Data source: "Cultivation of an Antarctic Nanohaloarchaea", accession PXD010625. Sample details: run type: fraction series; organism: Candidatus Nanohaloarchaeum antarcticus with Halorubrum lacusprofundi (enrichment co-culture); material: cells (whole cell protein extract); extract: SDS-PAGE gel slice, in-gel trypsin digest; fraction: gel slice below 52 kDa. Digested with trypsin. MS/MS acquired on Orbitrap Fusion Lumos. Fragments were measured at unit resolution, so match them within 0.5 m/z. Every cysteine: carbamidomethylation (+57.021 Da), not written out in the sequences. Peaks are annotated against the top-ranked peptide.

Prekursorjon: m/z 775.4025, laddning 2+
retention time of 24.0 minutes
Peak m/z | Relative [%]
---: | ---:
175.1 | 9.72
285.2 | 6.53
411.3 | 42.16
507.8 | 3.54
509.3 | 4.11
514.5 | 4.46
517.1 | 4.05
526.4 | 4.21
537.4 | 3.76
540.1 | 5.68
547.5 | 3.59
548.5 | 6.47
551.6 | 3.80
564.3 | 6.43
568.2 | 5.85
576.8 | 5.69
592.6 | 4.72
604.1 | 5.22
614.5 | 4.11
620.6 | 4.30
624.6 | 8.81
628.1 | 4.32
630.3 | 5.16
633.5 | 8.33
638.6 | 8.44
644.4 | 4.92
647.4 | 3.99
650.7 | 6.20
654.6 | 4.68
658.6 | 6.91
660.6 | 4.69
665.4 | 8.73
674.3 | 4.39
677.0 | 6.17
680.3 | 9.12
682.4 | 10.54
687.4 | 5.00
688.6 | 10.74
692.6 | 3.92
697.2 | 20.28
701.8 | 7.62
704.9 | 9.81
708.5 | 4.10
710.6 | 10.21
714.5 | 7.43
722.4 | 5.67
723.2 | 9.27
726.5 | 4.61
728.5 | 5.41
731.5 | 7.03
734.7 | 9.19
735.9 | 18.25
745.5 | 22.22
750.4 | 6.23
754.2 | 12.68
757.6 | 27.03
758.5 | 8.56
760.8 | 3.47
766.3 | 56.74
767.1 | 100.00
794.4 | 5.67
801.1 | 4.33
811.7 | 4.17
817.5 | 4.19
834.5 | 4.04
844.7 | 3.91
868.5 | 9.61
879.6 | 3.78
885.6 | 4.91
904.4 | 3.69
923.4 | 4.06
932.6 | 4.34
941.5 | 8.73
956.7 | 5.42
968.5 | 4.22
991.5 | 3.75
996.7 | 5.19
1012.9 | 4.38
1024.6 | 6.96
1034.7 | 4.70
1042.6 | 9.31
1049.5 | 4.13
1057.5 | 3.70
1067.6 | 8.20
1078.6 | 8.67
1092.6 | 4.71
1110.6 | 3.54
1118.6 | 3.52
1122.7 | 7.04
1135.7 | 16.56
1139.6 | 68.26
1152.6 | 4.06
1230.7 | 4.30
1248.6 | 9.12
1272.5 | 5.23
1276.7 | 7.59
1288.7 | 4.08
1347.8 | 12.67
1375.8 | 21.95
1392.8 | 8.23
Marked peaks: 175.1 (y1+) | 411.3 (y3+) | 526.4 (y4+) | 682.4 (y5+) | 1152.6 (y9+) | 576.8 (y9++) | 633.5 (y10++) | 285.2 (b3+) | 868.5 (b8+) | 1024.6 (b9+) | 1139.6 (b10+) | 1276.7 (b11+) | 1375.8 (b12+) | 509.3 (y4-NH3+) | 665.4 (y5-NH3+) | 941.5 (y7-NH3+) | 1078.6 (y8-NH3+) | 722.4 (b7-NH3+) | 688.6 (b12++ or y11-H2O++) | 1248.6 (y10-NH3+ or a11+) | 766.3 (prec-H2O++)
Best match: GVQIGHFERDHVR
Assignment confidence: 99%
Also possible: none
PTMs: none; Molecular formula: C67H104N24O19; Matched intensity: 34%; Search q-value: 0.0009; Neutral mass: 1548.790 Da